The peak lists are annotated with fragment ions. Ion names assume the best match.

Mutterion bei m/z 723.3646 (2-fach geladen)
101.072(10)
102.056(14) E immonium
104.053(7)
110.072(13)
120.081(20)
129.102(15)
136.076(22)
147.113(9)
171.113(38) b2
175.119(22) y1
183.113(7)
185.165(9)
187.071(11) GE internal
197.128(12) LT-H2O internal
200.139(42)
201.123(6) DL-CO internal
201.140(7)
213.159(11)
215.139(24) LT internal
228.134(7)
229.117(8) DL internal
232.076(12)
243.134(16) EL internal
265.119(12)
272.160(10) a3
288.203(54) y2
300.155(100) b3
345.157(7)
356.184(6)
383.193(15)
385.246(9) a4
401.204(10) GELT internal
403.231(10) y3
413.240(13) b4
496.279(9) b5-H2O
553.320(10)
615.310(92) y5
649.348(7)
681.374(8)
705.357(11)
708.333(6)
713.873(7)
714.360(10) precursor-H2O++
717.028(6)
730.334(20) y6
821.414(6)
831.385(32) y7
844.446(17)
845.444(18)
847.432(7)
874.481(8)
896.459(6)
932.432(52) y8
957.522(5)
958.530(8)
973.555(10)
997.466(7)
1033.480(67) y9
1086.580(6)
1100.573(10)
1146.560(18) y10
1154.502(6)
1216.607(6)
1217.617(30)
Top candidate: LGELTTTDPDDLR (highly likely, 90%)
Elemental formula: C60H100N16O25; Precursor error: +7.0 ppm; Intensity explained: 60%; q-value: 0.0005; Organism: Psylliodes chrysocephalus; Stretches of unproven order: L1-G2, P9-D10

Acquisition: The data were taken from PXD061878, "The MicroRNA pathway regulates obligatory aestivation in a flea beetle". The sample was sourced from Psylliodes chrysocephalus. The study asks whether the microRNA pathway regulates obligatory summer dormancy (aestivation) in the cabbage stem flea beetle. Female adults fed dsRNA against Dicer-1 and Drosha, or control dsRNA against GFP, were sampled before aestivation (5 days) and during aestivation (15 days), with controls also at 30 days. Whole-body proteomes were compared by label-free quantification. Conditions of this sample: material: whole body, adult females (pool of 4). The peptides come from proteins digested with trypsin. The instrument was Q Exactive, and the fragmentation method was HCD.